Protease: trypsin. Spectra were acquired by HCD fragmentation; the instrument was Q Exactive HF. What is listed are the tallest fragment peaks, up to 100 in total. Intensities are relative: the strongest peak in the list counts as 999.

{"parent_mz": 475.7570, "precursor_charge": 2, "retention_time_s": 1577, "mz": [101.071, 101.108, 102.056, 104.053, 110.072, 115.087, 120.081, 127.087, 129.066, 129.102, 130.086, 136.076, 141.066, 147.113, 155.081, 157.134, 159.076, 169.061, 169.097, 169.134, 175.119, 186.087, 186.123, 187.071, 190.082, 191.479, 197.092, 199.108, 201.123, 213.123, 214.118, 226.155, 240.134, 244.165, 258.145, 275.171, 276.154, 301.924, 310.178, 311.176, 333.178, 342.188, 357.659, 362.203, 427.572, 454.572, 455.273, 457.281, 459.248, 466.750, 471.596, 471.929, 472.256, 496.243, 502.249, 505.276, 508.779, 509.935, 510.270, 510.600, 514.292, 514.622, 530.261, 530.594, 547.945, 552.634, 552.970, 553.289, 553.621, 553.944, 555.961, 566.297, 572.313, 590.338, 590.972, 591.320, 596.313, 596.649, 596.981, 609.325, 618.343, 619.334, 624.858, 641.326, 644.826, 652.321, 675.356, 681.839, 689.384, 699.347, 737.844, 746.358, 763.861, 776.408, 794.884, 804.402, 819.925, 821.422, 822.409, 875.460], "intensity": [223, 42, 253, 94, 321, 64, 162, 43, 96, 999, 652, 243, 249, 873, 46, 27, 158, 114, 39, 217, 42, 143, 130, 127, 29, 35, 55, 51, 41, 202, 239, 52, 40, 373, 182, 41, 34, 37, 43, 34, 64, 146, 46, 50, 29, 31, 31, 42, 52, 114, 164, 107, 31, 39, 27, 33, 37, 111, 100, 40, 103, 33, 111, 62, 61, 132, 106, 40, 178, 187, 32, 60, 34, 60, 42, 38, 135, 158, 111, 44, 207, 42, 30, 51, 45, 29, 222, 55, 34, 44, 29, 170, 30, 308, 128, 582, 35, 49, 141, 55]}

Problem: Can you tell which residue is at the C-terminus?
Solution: K, that is, lysine.

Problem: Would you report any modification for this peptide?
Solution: No, there is none to report.

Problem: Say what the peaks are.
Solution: 147.113: y1 +K; 276.154: y2 +E; 333.178: y3 +G; 496.243: y4 +Y; 609.325: y5 +L; 186.087: b2 +AN; 342.188: b3 +R; 455.273: b4 +L; 618.343: b5 +Y; 675.356: b6 +G; 804.402: b7 +E; 129.102: y1-H2O; 130.086: y1-NH3; 258.145: y2-H2O; 591.320: y5-H2O; 169.061: b2-NH3; 590.338: a5; 776.408: a7; 466.750: parent-H2O++; 101.108: imm. K; 102.056: imm. E; 136.076: imm. Y

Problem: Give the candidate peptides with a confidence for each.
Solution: ANRLYGEK
Certainty: 0.90
Next best: ANRIYGEK 0.10

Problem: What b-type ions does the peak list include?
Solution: b2, b3, b4, b5, b6 and b7.

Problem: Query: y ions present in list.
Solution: y1, y2, y3, y4 and y5.

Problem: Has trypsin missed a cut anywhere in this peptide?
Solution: 1, after R3.

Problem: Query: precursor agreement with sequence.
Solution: Using the theoretical m/z of 475.7563, one obtains an error of +1.4 ppm.